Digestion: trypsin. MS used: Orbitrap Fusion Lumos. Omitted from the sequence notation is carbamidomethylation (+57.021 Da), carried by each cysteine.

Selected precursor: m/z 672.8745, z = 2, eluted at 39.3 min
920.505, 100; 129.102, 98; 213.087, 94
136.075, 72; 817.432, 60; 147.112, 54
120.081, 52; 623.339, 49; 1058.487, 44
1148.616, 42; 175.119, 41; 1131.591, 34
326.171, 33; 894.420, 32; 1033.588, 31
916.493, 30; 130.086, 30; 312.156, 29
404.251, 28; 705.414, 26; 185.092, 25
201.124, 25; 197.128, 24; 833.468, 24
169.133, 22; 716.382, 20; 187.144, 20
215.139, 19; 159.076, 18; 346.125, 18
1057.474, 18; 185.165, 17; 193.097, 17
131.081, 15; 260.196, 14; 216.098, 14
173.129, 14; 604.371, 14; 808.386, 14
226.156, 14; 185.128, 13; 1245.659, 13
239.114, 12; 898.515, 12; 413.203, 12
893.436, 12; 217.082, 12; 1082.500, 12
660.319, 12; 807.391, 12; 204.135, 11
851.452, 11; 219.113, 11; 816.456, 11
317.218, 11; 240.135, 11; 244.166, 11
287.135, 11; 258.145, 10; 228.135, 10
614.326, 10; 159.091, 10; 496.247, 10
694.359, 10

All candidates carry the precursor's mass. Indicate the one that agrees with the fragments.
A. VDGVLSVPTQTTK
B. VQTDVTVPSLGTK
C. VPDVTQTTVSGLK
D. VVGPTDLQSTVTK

Candidate C, VPDVTQTTVSGLK.

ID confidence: almost certain
Explained peaks:
129.102 → y1-H2O
130.086 → y1-NH3
147.112 → y1
169.133 → a2
197.128 → b2
240.135 → internal SGL-H2O
258.145 → internal SGL
260.196 → y2
312.156 → b3
317.218 → y3
404.251 → y4
413.203 → internal PDVT
604.371 → y6
614.326 → y12-H2O(2+)
623.339 → y12(2+)
705.414 → y7
833.468 → y8
1033.588 → y10
1131.591 → y11-NH3
1148.616 → y11
1245.659 → y12